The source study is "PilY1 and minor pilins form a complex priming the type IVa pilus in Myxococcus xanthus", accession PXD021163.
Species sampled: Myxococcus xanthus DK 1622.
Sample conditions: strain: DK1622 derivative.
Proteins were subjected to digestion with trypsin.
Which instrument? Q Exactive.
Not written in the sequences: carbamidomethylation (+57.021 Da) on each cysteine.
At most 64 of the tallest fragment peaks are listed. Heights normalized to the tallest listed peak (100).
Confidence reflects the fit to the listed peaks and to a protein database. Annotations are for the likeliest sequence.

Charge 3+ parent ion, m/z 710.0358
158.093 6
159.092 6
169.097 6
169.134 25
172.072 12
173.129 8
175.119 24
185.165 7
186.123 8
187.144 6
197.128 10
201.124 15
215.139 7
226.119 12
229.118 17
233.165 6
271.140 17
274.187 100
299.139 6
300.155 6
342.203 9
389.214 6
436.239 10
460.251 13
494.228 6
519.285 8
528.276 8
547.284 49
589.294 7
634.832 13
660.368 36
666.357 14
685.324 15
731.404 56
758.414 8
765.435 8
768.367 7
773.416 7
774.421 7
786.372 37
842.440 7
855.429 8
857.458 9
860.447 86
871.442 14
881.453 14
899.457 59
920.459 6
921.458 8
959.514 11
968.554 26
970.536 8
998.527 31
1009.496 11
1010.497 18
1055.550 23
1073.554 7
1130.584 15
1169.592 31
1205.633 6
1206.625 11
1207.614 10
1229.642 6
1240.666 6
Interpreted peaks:
175.119 y1 +R
274.187 y2 +V
389.214 y3 +D
460.251 y4 +A
547.284 y5 +S
660.368 y6 +I
731.404 y7 +A
860.447 y8 +E
959.514 y9 +V
1073.554 y10 +N
1130.584 y11 +G
1229.642 y12 +V
685.324 b6
786.372 b7 +T
899.457 b8 +I
998.527 b9 +V
1055.550 b10 +G
528.276 b10 2+
1169.592 b11 +N
634.832 b12 2+ +V
842.440 y8-H2O
768.367 b7-H2O
881.453 b8-H2O
158.093 a2
970.536 a9
172.072 internal GN
173.129 internal IS-CO
187.144 internal TI-CO
197.128 internal TI-H2O
201.124 internal IS
215.139 internal TI
229.118 internal LD
271.140 internal VGN
300.155 internal VEA
Candidates:
* NADRLDTIVGNVEAISADVR, 99%
PTMs: none
Calculated mass: 2127.0920 Da
Error: -3.0 ppm
Matched intensity: 72%
Protein match: Mce family protein (MXAN_3719, Q1D618)
Protein positions: 190-209
Observed mass: 2127.086 Da